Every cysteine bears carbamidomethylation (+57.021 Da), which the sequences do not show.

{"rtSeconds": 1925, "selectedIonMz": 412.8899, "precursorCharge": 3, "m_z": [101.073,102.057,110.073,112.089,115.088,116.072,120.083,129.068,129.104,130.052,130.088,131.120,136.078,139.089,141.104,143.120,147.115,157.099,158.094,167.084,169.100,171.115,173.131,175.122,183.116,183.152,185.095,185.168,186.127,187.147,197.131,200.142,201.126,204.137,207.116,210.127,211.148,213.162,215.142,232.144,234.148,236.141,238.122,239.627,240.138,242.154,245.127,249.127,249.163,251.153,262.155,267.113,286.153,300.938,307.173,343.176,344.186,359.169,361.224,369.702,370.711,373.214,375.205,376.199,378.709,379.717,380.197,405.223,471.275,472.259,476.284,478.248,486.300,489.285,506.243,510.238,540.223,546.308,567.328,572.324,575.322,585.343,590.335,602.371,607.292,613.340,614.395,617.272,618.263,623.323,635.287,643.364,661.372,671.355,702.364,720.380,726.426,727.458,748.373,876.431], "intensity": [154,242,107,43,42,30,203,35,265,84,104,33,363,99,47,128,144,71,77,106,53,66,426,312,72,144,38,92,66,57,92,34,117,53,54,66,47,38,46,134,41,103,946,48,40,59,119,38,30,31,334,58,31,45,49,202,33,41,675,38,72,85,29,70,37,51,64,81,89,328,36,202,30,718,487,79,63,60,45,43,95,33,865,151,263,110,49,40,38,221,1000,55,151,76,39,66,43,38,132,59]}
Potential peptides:
* REGYELQVSR [near certain]
Modifications: none
Precursor mass error: +17.8 ppm
Share of listed intensity explained: 46%
Cleavages seen: 8 of 9
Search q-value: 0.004
Precursor neutral mass: 1235.648 Da
Annotated peaks:
635.287: b5
489.285: y4
361.224: y3
506.243: b4
136.078: imm Y
262.155: y2
472.259: y4-17
175.122: y1
607.292: a5
102.057: imm E
343.176: b3
478.248: a4
101.073: imm Q
602.371: y5
748.373: b6
245.127: y2-17
236.141: y4-18^2
471.275: y4-18
158.094: y1-17
720.380: a6
876.431: b7
112.089: imm R-17
617.272: b5-18
618.263: b5-17
585.343: y5-17
286.153: b2

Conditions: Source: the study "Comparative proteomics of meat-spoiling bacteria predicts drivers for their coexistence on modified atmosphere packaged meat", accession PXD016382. Sample details: material: bacterial cells; medium: meat simulation medium; time: exponential growth phase. For digestion, trypsin was used. How were the spectra acquired? On Q Exactive HF-X, using HCD.